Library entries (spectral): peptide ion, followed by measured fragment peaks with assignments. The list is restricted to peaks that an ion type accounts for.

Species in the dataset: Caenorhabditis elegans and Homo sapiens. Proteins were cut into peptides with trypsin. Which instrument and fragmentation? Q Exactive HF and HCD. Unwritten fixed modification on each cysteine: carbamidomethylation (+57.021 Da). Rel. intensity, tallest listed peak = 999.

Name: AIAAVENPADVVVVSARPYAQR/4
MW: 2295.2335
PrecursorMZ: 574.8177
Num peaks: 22
171.149 171 int(VV-CO)
175.119 322 y1
185.129 375 b2
199.144 128 int(VV)
200.103 134 int(AQ)
201.123 138 int(VE-CO)
229.117 163 int(VE)
256.165 195 b3
284.125 200 int(PAD)
327.204 154 b4
474.755 132 y8 2+
524.289 312 y9 2+
623.360 606 y11 2+
634.331 120 y5
669.356 155 b7
672.891 392 y12 2+
730.405 999 y13 2+
765.921 208 y14 2+
814.450 633 y15 2+
871.471 179 y16 2+
931.480 155 y8-NH3
1030.541 110 y9-NH3
How sure: 0.99

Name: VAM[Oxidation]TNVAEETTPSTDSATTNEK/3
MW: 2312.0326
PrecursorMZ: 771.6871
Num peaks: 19
171.113 161 b2
185.092 326 int(PS)
217.081 204 int(TD)
318.148 131 b3
401.167 163 int(PSTD)
491.245 214 y4
533.239 233 b5
575.766 445 y11 2+
592.297 261 y5
615.282 145 b6-NH3
632.309 270 b6
663.336 168 y6
703.348 143 b7
750.365 296 y7
832.386 136 b8
865.391 176 y8
966.437 219 y9
1053.473 384 y10
1150.524 999 y11
How sure: 0.99

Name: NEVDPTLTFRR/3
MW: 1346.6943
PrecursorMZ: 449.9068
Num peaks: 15
102.056 70 E immonium
120.081 112 F immonium
171.113 39 int(PT-CO)
175.119 142 y1
199.108 35 int(PT)
216.098 132 a2
226.083 60 b2-H2O
244.093 73 b2
397.238 72 y6 2+
436.756 43 y7-H2O 2+
437.254 67 y7-NH3 2+
445.764 999 y7 2+
503.278 112 y8 2+
552.813 74 y9 2+
562.309 48 y4-NH3
How sure: 0.99